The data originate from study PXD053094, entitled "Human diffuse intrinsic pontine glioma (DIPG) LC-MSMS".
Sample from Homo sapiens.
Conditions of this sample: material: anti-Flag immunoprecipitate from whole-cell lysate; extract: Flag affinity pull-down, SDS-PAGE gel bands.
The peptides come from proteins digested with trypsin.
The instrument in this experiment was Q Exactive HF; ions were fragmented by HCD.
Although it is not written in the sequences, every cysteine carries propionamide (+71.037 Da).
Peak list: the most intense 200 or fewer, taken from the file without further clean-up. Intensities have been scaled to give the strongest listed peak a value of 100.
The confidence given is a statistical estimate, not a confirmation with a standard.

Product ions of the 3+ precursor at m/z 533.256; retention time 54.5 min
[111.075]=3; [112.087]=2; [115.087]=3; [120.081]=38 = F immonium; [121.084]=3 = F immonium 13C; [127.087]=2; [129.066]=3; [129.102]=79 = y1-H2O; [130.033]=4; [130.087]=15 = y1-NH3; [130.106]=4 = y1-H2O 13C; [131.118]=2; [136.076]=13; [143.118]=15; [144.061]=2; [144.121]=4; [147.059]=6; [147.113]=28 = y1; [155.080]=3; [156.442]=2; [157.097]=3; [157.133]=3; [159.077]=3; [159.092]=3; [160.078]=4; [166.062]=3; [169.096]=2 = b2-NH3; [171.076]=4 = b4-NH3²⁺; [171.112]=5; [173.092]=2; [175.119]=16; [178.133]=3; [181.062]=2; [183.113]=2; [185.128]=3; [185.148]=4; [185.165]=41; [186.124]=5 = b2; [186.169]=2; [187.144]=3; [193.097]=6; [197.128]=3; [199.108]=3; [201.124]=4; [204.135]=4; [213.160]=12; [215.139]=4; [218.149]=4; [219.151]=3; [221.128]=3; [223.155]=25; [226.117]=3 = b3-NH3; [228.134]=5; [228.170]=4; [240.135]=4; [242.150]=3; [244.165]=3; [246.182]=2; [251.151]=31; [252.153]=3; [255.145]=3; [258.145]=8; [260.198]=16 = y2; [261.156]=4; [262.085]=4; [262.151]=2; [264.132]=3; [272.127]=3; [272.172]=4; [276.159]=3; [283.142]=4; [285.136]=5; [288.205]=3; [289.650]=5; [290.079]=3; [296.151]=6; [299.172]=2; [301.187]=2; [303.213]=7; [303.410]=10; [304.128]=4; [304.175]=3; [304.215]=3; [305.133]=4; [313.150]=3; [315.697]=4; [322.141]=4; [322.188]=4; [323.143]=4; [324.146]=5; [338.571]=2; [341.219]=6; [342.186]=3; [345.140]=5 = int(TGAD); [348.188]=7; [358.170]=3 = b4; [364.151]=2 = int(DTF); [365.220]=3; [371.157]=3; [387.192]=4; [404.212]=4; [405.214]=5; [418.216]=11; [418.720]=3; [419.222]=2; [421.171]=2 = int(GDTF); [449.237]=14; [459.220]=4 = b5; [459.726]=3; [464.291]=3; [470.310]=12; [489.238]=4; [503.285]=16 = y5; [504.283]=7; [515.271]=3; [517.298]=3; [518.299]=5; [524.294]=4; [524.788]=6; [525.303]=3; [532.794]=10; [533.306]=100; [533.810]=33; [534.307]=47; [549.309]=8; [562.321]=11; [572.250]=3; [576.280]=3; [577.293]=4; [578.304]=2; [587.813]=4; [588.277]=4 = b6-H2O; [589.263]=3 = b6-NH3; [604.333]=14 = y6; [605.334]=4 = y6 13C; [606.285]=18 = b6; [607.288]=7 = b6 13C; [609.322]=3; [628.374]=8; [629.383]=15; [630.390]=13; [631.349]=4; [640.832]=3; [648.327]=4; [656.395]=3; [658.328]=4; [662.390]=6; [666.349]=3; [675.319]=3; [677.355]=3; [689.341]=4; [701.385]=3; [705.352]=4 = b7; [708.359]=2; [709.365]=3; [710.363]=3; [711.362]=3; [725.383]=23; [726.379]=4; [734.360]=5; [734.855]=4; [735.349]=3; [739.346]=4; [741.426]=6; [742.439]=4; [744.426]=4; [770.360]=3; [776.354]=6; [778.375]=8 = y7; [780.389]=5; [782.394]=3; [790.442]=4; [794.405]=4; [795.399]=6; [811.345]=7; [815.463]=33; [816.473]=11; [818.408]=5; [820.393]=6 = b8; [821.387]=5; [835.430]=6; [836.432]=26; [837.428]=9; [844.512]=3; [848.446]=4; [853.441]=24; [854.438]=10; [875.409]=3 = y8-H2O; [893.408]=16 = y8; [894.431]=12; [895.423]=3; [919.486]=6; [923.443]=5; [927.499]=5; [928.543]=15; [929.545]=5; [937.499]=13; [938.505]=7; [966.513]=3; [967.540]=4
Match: GKGDTFVDCTGADIK, 0.99
PTMs: only the fixed ones
Formula: C67H108N18O25S
Intensity explained: 22%
Protein match: SHC SH2 domain-binding protein 1 (SHCBP1, Q8NEM2)
Protein positions: 418-432
Organism: Homo sapiens
Observed mass: 1596.746 Da